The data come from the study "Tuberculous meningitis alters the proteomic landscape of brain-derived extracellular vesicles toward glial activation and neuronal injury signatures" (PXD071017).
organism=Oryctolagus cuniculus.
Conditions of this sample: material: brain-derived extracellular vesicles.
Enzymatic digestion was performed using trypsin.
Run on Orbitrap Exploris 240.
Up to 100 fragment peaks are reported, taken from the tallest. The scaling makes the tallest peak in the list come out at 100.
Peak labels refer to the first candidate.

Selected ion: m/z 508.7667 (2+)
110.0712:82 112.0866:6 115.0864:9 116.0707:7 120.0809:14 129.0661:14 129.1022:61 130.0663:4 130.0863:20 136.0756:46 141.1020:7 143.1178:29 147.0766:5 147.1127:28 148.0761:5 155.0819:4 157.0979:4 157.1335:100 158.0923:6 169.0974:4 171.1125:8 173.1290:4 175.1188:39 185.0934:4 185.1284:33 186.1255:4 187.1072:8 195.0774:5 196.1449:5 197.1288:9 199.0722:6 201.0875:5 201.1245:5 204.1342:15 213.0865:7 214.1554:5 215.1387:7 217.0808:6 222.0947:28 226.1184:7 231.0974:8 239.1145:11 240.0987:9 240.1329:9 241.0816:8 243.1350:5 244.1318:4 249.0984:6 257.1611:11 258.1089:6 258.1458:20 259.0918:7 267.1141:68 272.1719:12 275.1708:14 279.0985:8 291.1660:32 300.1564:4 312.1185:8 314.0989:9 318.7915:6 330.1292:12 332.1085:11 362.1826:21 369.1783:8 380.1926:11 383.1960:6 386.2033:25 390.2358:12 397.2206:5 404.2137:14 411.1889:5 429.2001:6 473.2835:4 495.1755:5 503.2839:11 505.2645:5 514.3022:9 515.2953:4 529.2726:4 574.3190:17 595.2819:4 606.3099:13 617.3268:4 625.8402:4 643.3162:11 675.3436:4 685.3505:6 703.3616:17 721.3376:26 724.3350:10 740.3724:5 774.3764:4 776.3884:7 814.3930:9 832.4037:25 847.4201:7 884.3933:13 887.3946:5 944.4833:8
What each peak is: 147.1127 -> y1 +K | 275.1708 -> y2 +Q | 404.2137 -> y3 +E | 503.2839 -> y4 +V | 574.3190 -> y5 +A | 703.3616 -> y6 +E | 832.4037 -> y7 +E | 185.1284 -> b2 +AL | 129.1022 -> y1-H2O | 130.0863 -> y1-NH3 | 257.1611 -> y2-H2O | 258.1458 -> y2-NH3 | 386.2033 -> y3-H2O | 685.3505 -> y6-H2O | 814.3930 -> y7-H2O | 157.1335 -> a2 | 300.1564 -> int. EAV | 312.1185 -> int. EEA-H2O | 330.1292 -> int. EEA | 429.2001 -> int. EEAV
Top hit: ALEEAVEQK
Assignment confidence: 99%
Lower-ranked matches: none
Mods: none
Calculated mass: 1015.5186 Da
Precursor mass error: +0.3 ppm
Protein match: Myosin-9 (MYH9, G1SL68)
Protein positions: 1484-1492
Protein's organism: Oryctolagus cuniculus
Observed mass: 1015.519 Da
Order not shown by the fragments: A1-L2